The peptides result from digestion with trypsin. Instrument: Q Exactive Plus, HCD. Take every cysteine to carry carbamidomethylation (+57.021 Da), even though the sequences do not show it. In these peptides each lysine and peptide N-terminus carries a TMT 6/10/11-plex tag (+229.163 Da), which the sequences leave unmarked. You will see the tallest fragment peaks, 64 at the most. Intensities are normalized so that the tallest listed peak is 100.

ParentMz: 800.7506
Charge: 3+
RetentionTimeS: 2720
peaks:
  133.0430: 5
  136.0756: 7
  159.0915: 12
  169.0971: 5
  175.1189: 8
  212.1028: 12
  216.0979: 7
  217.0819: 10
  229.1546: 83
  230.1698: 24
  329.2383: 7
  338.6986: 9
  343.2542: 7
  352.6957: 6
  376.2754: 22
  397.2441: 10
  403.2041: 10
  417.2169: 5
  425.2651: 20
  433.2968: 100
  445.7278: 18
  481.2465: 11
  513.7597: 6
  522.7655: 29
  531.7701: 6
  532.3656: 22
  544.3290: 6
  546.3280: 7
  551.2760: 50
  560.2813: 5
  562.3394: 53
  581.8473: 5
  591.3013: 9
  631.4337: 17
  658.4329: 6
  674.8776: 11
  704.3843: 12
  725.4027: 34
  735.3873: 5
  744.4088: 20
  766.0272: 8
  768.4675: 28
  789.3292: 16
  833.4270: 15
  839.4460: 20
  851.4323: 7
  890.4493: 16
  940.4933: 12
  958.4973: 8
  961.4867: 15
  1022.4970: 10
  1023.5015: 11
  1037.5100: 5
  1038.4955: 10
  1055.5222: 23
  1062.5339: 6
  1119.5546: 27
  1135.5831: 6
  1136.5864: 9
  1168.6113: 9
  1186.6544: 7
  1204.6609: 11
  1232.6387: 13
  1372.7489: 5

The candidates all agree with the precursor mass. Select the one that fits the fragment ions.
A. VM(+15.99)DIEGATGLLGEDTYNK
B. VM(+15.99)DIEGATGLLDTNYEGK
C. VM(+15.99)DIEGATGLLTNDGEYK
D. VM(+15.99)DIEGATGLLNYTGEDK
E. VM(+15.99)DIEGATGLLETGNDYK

B, sequence VM(+15.99)DIEGATGLLDTNYEGK. The b and y ions that match come to 12 for A, 17 for B, 13 for C, 12 for D and 12 for E.

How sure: 0.99
Labelled peaks: 136.08 -> imm. Y, 216.10 -> int. TN, 217.08 -> int. DT, 230.17 -> intact tag, 329.24 -> b1+, 376.28 -> y1+, 433.30 -> y2+, 544.33 -> y3-H2O+, 562.34 -> y3+, 591.30 -> b3+, 704.38 -> b4+, 725.40 -> y4+, 833.43 -> b5+, 839.45 -> y5+, 890.45 -> b6+, 940.49 -> y6+, 961.49 -> b7+, 1037.51 -> y7-H2O+, 1038.50 -> y7-NH3+, 1055.52 -> y7+, 1062.53 -> b8+, 1119.55 -> b9+, 1168.61 -> y8+, 1232.64 -> b10+